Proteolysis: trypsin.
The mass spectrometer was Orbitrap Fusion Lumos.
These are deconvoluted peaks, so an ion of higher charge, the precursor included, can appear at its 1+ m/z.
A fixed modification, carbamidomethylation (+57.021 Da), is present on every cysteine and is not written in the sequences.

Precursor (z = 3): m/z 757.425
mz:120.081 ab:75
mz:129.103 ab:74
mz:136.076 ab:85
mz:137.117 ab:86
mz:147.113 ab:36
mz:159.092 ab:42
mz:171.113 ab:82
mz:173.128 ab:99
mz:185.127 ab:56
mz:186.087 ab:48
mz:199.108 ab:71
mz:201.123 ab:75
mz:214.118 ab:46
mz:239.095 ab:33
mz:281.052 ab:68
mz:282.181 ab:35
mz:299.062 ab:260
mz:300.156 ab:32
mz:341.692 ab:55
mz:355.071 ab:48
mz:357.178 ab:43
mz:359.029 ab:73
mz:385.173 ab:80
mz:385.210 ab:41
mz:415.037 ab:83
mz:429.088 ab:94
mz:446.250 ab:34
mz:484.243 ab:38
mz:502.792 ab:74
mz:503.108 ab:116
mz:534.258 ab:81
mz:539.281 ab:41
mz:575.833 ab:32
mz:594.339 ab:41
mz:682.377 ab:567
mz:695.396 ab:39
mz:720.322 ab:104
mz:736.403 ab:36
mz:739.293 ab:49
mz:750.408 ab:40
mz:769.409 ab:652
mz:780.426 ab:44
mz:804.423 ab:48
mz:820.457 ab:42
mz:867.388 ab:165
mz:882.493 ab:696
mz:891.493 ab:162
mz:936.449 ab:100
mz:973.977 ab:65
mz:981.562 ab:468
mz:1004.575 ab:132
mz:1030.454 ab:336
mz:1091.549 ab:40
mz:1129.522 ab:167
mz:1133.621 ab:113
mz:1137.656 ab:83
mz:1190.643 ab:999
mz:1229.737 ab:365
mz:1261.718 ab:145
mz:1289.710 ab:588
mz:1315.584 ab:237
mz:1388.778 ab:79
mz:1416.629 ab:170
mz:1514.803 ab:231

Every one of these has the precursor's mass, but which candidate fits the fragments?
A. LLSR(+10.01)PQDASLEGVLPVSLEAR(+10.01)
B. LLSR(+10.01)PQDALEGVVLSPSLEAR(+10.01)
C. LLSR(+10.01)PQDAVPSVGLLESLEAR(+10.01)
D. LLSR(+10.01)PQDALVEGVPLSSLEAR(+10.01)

Candidate B: LLSR(+10.01)PQDALEGVVLSPSLEAR(+10.01). Matched b and y ions stand at 5 for A, 17 for B, 5 for C and 11 for D.

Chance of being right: 99%
Ion assignments:
int. LS-CO 173.128
y1 185.127
int. LS 201.123
int. DAL 300.156
y6 2+ 341.692
y3 385.210
b8 2+ 446.250
b9 2+ 502.792
y6 682.377
y7 769.409
b7 820.457
y8 882.493
b8 891.493
y9 981.562
b9 1004.575
b10 1133.621
y11 1137.656
b11 1190.643
a12 1261.718
b12 1289.710
b13 1388.778